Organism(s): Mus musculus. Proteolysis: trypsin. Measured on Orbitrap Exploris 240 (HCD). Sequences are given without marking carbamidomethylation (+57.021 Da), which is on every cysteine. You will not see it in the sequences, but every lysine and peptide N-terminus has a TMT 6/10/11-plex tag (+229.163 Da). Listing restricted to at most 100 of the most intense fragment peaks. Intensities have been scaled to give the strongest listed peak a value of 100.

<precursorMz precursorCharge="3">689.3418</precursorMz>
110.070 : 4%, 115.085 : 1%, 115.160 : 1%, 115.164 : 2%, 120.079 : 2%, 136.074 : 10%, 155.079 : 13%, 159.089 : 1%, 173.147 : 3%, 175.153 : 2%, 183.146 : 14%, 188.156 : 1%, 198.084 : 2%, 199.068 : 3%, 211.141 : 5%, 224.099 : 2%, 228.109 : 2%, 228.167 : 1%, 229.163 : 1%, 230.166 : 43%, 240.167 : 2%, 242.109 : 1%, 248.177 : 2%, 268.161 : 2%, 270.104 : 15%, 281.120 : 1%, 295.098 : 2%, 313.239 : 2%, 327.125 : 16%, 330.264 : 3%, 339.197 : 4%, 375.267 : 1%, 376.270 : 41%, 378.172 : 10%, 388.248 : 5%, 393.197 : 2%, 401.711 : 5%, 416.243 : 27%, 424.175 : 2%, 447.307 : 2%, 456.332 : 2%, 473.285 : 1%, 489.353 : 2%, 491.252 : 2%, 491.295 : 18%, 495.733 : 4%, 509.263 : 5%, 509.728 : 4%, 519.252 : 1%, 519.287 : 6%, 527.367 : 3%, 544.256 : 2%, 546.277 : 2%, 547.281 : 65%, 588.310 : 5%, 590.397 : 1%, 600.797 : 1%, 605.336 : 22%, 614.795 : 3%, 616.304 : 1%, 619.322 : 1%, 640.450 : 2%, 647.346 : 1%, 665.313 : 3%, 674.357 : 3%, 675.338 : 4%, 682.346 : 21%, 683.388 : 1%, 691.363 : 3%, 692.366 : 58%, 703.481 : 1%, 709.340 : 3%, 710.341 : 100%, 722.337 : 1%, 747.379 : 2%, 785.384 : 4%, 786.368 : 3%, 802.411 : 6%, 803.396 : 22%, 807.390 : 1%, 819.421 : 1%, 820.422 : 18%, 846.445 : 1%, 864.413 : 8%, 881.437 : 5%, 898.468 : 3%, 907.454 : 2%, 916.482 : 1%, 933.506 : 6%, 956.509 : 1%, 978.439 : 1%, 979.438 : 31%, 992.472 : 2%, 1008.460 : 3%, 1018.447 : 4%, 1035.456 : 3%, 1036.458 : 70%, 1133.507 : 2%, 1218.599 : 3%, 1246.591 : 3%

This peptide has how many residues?
It has 14 residues.

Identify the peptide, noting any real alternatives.
WMYPGDGPLQSNDK (0.99)

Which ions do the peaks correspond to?
710.341: b_3, 1036.458: b_7, 547.281: b_2, 692.366: y_4, 230.166: tag ion, 376.270: y_1, 979.438: b_6, 416.243: b_1, 605.336: y_3, 803.396: y_5-NH3, 682.346: a_3, 820.422: y_5, 491.295: y_2, 327.125: PGDG internal, 270.104: PGD internal, 183.146: PL-CO internal, 155.079: PG internal, 136.074: immonium Y, 864.413: b_5, 802.411: y_5-H2O, 519.287: a_2, 933.506: y_6, 211.141: PL internal, 401.711: y_5-H2O++, 388.248: a_1, 588.310: y_3-NH3, 675.338: y_4-NH3, 339.197: PLQ internal, 1018.447: b_7-H2O, 674.357: y_4-H2O, 1246.591: b_9, 1218.599: a_9, 1008.460: a_7, 424.175: PGDGP internal, 268.161: GPL internal, 1133.507: b_8, 916.482: y_6-NH3, 807.390: b_4, 473.285: y_2-H2O, 159.089: immonium W

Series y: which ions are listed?
y1, y2, y3, y4, y5 and y6.

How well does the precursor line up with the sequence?
Calc. m/z 689.3521, error -14.9 ppm.

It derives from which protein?
Rabphilin-3A (Rph3a, P47708), residues 9 to 22.